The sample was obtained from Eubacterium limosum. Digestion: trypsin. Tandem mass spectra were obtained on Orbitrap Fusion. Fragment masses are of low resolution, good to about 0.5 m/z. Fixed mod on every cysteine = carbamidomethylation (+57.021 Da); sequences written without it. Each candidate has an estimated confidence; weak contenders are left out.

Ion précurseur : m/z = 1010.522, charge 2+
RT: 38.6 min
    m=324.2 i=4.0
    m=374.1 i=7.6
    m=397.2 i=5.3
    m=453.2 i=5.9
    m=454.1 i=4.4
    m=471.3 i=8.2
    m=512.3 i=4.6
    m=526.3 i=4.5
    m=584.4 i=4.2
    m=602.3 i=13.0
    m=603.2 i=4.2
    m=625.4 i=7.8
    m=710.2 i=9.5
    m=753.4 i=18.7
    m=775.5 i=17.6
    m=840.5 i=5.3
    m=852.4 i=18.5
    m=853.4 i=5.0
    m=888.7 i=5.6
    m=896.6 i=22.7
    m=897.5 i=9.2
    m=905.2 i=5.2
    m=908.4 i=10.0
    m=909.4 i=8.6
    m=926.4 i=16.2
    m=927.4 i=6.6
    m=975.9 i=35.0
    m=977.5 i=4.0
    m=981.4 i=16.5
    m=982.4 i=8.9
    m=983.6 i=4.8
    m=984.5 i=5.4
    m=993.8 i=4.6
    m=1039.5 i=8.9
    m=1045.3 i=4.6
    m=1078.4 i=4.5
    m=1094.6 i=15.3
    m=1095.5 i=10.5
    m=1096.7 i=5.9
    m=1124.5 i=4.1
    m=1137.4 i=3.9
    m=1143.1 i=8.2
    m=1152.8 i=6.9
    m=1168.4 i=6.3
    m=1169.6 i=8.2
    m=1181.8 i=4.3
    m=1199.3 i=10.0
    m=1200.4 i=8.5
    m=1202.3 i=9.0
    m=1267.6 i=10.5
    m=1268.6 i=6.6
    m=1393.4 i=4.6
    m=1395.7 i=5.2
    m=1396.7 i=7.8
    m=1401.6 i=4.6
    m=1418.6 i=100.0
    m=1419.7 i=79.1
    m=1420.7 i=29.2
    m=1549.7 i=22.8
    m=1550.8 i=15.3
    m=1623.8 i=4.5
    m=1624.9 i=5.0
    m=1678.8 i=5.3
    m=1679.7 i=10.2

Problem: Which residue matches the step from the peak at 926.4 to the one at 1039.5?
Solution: The spacing of 113.1 matches leucine or isoleucine (L/I), whose residue mass is 113.1.

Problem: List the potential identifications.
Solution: EVLEMPNLLEVQLDSYK (high, 99%)

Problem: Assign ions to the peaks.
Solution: y3 at 397.2 | y4 at 512.3 | y5 at 625.4 | y6 at 753.4 | y7 at 852.4 | y8 at 981.4 | y9 at 1094.6 | y12 at 1418.6 | y12 2+ at 710.2 | y13 at 1549.7 | y13 2+ at 775.5 | y14 at 1678.8 | y15 2+ at 896.6 | b4 at 471.3 | b5 at 602.3 | b8 at 926.4 | b9 at 1039.5 | b11 at 1267.6 | b12 at 1395.7 | b14 at 1623.8 | y12-NH3 at 1401.6 | b3-H2O at 324.2 | b4-H2O at 453.2 | b5-H2O at 584.4 | b8-H2O at 908.4 | b5 isotope at 603.2 | y7 isotope at 853.4 | b8 isotope at 927.4 | y8 isotope at 982.4 | y9 isotope at 1095.5 | b11 isotope at 1268.6 | y12 isotope at 1419.7 | y13 isotope at 1550.8 | b14 isotope at 1624.9

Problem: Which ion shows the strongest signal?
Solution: That's y12 at m/z 1418.6, in other words the last 12 residues (PNLLEVQLDSYK), charge 1+.

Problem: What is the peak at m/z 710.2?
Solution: mz=710.2; ion=y12 2+; description=the last 12 residues (PNLLEVQLDSYK), charge 2+

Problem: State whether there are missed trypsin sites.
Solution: The peptide contains none.

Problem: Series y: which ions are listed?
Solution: y3, y4, y5, y6, y7, y8, y9, y12, y13, y14 and y15.